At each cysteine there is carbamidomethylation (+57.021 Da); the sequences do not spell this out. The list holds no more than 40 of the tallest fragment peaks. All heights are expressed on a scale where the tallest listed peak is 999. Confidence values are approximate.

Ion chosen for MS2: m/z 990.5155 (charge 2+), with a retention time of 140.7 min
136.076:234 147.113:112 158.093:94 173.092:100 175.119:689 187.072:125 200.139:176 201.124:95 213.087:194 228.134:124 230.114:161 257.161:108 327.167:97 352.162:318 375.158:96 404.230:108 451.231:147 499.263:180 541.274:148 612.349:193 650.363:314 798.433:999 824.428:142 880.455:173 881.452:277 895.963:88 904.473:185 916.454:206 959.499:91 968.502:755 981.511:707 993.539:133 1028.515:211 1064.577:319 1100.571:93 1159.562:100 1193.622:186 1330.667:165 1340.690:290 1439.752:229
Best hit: ATPDRVFEALTETQFVR - 99%
Modified residues: none | Molecular formula: C88H138N24O28 | Explained intensity: 62% | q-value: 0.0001 | Source protein: Activator of Hsp90 ATPase AHSA1-like N-terminal domain-containing protein (ahsa-1, Q93168)
Fragment assignments:
- y1-NH3, 158.093
- b2, 173.092
- y1, 175.119
- internal PD, 213.087
- internal TQ, 230.114
- y2-NH3, 257.161
- y3-NH3, 404.230
- b5, 541.274
- y5, 650.363
- y13^2, 798.433
- y7, 880.455
- y15-NH3^2, 895.963
- y15^2, 904.473
- b8, 916.454
- prec-H2O^2, 981.511
- y8, 993.539
- y9, 1064.577
- b10, 1100.571
- y10, 1193.622
- b12, 1330.667
- y11, 1340.690
- y12, 1439.752

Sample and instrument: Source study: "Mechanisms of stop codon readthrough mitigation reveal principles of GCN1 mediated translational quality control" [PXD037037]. Species in the dataset: Caenorhabditis elegans and Homo sapiens. The sample was digested using trypsin. Fragment spectra were generated by HCD and measured on Q Exactive HF.